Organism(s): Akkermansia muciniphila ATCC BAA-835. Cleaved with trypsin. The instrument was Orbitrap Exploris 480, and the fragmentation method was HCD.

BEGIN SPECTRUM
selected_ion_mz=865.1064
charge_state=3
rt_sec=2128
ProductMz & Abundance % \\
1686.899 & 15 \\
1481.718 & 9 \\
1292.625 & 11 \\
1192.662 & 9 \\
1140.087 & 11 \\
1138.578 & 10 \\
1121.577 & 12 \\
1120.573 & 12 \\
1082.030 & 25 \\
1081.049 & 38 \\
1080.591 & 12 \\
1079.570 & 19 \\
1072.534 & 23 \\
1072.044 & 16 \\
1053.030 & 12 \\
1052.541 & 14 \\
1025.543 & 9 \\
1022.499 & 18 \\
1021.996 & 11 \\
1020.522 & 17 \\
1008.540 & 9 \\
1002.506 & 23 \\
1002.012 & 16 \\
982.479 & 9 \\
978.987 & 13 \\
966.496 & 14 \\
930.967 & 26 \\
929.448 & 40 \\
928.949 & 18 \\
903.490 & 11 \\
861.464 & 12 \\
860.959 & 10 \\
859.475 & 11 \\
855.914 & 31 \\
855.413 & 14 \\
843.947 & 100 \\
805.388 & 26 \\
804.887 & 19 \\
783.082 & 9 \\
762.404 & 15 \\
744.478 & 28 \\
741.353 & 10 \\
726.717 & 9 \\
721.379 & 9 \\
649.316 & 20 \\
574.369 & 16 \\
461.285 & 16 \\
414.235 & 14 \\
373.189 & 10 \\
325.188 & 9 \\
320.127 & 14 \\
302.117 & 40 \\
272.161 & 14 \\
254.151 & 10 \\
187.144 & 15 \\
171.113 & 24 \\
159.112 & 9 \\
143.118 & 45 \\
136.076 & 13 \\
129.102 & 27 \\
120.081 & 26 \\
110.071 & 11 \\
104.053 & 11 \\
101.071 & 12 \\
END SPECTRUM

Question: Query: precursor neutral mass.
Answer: The m/z less the proton mass (1.00728), all multiplied by 3, is 2592.297 Da.

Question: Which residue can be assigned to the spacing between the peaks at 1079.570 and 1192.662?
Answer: The gap amounts to 113.092; the matching residue is leucine or isoleucine (L/I) at residue mass 113.084.

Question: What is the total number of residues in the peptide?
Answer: 25 amino acid residues.

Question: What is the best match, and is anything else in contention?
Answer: MSTLGTAAC(pam)PPYHIAFVIGGTSAEK
Match confidence: 90%

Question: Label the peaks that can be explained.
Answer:
843.95 → y16 2+
143.12 → int. LG-CO
302.12 → b3-H2O
1081.05 → y21 2+
129.10 → y1-H2O
120.08 → F immonium
930.97 → y17 2+
171.11 → int. LG
1002.51 → y19 2+ isotope
1072.53 → y21-NH3 2+
649.32 → y7
1079.57 → y11
1002.01 → y19 2+
1072.04 → y21-H2O 2+
1686.90 → y16
762.40 → y8
1052.54 → y20 2+
272.16 → int. TLG
966.50 → y18 2+
320.13 → b3
136.08 → Y immonium
861.46 → y9
104.05 → M immonium
110.07 → H immonium
373.19 → y8-NH3 2+
254.15 → int. TLG-H2O
1008.54 → y10
1192.66 → y12

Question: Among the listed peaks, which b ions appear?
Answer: b3.

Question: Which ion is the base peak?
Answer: What appears at m/z 843.947 is y16 2+, namely the last 16 residues (PPYHIAFVIGGTSAEK), charge 2+.

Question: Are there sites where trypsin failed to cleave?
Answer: No missed sites.